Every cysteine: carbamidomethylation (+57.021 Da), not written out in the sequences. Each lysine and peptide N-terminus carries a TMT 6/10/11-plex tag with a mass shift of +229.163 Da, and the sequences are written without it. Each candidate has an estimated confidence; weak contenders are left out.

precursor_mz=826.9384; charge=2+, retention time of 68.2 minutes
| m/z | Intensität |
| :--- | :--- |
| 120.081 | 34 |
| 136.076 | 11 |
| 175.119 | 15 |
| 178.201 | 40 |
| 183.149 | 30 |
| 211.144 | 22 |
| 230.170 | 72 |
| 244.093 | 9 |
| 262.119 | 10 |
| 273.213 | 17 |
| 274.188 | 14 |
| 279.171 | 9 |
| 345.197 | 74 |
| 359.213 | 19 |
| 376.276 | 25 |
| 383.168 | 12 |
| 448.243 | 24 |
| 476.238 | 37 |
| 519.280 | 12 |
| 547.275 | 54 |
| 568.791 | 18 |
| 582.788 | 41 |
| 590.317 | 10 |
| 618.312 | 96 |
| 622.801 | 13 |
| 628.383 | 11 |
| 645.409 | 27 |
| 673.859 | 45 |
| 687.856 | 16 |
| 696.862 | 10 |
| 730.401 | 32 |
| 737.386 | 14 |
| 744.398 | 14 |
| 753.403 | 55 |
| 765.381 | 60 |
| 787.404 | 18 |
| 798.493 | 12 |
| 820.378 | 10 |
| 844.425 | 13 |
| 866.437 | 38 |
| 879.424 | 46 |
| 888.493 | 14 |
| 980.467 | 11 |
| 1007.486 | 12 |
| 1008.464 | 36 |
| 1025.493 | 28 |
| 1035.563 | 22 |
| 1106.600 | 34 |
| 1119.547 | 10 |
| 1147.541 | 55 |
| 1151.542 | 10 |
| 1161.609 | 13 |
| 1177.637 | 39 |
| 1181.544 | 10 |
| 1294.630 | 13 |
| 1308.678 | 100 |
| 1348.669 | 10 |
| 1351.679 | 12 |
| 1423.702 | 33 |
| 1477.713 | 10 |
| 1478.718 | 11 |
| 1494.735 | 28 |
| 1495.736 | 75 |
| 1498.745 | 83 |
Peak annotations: {"y11": 1308.678, "b4": 618.312, "b1": 345.197, "intact tag": 230.170, "b5": 765.381, "b8-NH3": 1147.541, "b3": 547.275, "b6": 879.424, "b8(2+)": 582.788, "y10": 1177.637, "b2": 476.238, "b7": 1008.464, "imm. F": 120.081, "y9": 1106.600, "internal PI-CO": 183.149, "y5": 645.409, "a2": 448.243, "internal PI": 211.144, "y8": 1035.563, "b10(2+)": 687.856, "a5": 737.386, "b11(2+)": 744.398, "y7": 888.493, "b9-NH3(2+)": 622.801, "a3": 519.280, "a7": 980.467, "y5-NH3": 628.383, "a4": 590.317, "internal FN": 262.119, "y2": 279.171, "internal NE": 244.093}
Peptide matches:
- DMAAFNERPIIF	99%
Modifications: only the fixed ones
Elemental formula: C73[13C]4H118N17[15N]O20S
Error: +1.7 ppm
Explained intensity: 58%
Cleavages seen: 10 of 11
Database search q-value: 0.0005
From protein: NADP-dependent malic enzyme (Me1, P06801)
Species: Mus musculus
Measured neutral mass: 1651.862 Da
Specificity: one end was not made by the enzyme
Residues the ladder does not order: P9-I10

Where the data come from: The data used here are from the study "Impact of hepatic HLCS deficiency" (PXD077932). Sample: Mus musculus. Sample details: run type: fraction series; material: liver; genotype: Hlcs floxed; time: 24 h fasted; tmt mix: eGFP-injected control and iCre-injected Hlcs liver knockout; fraction: 4. Enzymatic digestion was performed using trypsin. MS/MS on Orbitrap Fusion Lumos, fragmentation by HCD.